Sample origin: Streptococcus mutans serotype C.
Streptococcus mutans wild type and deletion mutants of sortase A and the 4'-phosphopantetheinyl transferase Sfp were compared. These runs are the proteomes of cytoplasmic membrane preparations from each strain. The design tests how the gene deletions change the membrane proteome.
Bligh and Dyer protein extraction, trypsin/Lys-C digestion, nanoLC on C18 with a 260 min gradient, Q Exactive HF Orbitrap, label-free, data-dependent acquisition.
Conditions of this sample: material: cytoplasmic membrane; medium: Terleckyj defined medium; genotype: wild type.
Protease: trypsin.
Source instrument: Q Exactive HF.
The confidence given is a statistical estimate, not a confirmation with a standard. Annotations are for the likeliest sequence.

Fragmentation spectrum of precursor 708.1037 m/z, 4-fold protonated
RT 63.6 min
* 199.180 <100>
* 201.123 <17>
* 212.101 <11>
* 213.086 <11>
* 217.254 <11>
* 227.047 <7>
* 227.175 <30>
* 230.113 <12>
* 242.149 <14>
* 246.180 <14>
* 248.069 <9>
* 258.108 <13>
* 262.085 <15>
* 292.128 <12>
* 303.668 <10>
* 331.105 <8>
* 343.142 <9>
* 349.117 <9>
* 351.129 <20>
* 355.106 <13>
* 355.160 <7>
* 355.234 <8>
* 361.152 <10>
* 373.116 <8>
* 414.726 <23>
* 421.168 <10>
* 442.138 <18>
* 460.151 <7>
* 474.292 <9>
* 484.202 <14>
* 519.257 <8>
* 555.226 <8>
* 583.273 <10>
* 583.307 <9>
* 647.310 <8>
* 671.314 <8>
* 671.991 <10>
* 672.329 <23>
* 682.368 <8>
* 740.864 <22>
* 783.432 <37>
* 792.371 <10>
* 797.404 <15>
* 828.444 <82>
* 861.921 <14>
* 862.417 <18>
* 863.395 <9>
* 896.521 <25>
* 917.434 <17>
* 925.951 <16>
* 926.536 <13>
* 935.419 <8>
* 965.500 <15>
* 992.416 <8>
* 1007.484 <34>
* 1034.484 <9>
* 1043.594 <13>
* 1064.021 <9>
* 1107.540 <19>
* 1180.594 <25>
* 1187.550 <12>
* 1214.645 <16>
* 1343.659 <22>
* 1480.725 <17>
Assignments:
246.18,y2
474.29,y4
828.44,y7
414.73,y7²⁺
965.50,y8
1180.59,y10
1343.66,y11
672.33,y11²⁺
1480.73,y12
740.86,y12²⁺
797.40,y13²⁺
861.92,y14²⁺
925.95,y15²⁺
1007.48,y16²⁺
671.99,y16³⁺
1064.02,y17²⁺
1187.55,y19²⁺
227.18,b2
355.23,b3
1107.54,b9
917.43,y15-NH3²⁺
199.18,a2
201.12,internal-SL
212.10,internal-QT-H2O
230.11,internal-QT
242.15,internal-LQ
248.07,internal-C(+57.02)S
258.11,internal-QE
262.09,internal-TC(+57.02)
292.13,internal-YQ
331.11,internal-TC(+57.02)S-H2O
343.14,internal-C(+57.02)SL-H2O
349.12,internal-TC(+57.02)S
355.16,internal-PQE
361.15,internal-C(+57.02)SL
421.17,internal-YQE
484.20,internal-PQEE
583.27,internal-PQEEV
862.42,y14²⁺ iso1
Putative peptide: LLQTC(+57.02)SLYQEIHYSQHPQEEVVK (0.99)
Mods: carbamidomethylation on C5
Elemental formula: C125H193N33O40S
Calculated mass: 2828.3803 Da
Precursor error: +1.9 ppm
Bond coverage: 15 of 22
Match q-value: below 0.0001
Protein's organism: Streptococcus mutans
Precursor neutral mass: 2828.386 Da